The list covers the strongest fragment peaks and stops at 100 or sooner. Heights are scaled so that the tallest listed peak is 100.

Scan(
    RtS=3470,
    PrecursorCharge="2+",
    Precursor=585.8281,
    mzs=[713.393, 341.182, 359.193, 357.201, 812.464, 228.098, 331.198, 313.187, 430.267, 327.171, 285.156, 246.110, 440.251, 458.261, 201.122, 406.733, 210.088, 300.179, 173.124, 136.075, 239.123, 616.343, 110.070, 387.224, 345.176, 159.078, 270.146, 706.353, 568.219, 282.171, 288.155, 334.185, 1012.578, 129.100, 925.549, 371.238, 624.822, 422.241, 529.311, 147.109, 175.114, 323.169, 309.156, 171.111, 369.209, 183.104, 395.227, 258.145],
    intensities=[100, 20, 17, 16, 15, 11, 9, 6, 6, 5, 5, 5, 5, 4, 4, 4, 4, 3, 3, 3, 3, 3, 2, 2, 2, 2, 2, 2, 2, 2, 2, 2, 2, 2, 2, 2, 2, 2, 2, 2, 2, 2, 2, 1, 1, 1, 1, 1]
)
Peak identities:
371.238: y3
529.311: y5
616.343: y6
713.393: y7
357.201: y7++
812.464: y8
406.733: y8++
925.549: y9
1012.578: y10
159.078: b2
246.110: b3
359.193: b4
458.261: b5
228.098: b3-H2O
341.182: b4-H2O
440.251: b5-H2O
331.198: a4
430.267: a5
201.122: int(SI)
270.146: int(SSI-H2O)
288.155: int(SSI)
387.224: int(SSIV)
Putative peptide: ASSIVPSGTPVR
Assignment confidence: 0.99
Molecular formula: C50H87N15O17
Theoretical neutral mass: 1169.6404 Da
Precursor mass error: +1.0 ppm
Protein match: Fumarylacetoacetase (HPBE_LOCUS13719, A0A3P8DN73)
Position in protein: 133-144
Protein's organism: Heligmosomoides polygyrus
Observed mass: 1169.642 Da

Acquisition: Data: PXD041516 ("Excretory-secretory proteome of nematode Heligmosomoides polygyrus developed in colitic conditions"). Organism of origin: Heligmosomoides polygyrus bakeri. The sample: material: excretory-secretory products; time: L4 stage (6 days post infection). enzyme=trypsin. The peptides were measured on LTQ Orbitrap Elite.